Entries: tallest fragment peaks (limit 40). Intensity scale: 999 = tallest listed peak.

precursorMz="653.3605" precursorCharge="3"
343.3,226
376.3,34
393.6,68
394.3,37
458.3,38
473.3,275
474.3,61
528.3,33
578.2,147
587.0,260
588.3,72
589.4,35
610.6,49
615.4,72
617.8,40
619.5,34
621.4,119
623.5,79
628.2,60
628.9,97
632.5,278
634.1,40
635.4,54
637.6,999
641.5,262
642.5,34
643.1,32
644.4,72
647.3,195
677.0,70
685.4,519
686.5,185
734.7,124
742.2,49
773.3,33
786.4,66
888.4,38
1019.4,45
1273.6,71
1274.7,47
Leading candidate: [+229.1629]-LDPFADGGK[+42.0106]TPDPK[+229.1629] (high)
Mods: a TMT 6/10/11-plex tag on the N-terminus, acetylation on K9 and a TMT 6/10/11-plex tag on K14 | Formula: C83[13C]8H142N18[15N]2O27 | Calculated mass: 1957.0562 Da | Error: +1.8 ppm | Source protein: Splicing factor 3B subunit 1 (SF3B1, O75533) | Protein positions: 133-146 | Organism: Homo sapiens | Observed mass: 1957.060 Da | Order taken from the database: L1-D2, P3-F4, G7-K9
Peak annotations:
b10++ 637.6
y4 685.4
y2 473.3
b9++ 587.0
y4++ or b1 343.3
p-H2O+++ 647.3
y4 isotope 686.5
b9-NH3++ or b9-H2O++ 578.2
b12-H2O++ or b12-NH3++ 734.7
y10++ 628.9
y3 588.3
b10 1273.6
b11-H2O++ 677.0
y5++ 393.6
y5 786.4
y2 isotope 474.3
b10 isotope 1274.7
b2 458.3
b6 888.4
y3 isotope 589.4
y1 376.3
b5 773.3

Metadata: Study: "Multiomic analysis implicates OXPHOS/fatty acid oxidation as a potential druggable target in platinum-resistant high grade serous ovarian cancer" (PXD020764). organism=Homo sapiens. Sample details: material: cells; health: high grade serous ovarian cancer; extract: acetyl-lysine peptide enrichment (acetylome); multiplexed conditions: cell line pairs (platinum-sensitive and resistant), carboplatin 8 h, 24 h or vehicle, plus bridge channel. Proteolysis was carried out with trypsin. The instrument in this experiment was Orbitrap Fusion; ions were fragmented by CID. Fragments were measured at unit resolution, so match them within 0.5 m/z.